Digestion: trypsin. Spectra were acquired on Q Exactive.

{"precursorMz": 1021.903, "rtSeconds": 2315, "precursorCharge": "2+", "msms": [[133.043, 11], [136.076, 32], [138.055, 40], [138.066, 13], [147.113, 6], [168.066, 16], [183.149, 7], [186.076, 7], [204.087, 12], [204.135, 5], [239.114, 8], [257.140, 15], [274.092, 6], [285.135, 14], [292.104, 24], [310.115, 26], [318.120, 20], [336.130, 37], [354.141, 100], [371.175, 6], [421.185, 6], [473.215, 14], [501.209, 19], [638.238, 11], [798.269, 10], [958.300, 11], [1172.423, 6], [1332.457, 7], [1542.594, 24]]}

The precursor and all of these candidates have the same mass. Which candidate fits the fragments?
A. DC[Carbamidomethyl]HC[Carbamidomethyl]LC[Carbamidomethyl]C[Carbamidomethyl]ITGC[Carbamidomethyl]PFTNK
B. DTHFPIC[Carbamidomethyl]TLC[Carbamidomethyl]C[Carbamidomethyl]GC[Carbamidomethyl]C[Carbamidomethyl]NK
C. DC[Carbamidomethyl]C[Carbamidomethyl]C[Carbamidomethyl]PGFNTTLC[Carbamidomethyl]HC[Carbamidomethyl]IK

B, that is, DTHFPIC[Carbamidomethyl]TLC[Carbamidomethyl]C[Carbamidomethyl]GC[Carbamidomethyl]C[Carbamidomethyl]NK.

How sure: 99%
Peak identities: 147.113 is y1, 421.185 is y3, 638.238 is y5, 798.269 is y6, 958.300 is y7, 1172.423 is y9, 1332.457 is y10, 1542.594 is y12, 354.141 is b3, 501.209 is b4, 336.130 is b3-H2O, 473.215 is a4, 239.114 is int TH, 257.140 is int HF-CO, 285.135 is int HF, 371.175 is int PIC[Carbamidomethyl], 133.043 is C(cam) immonium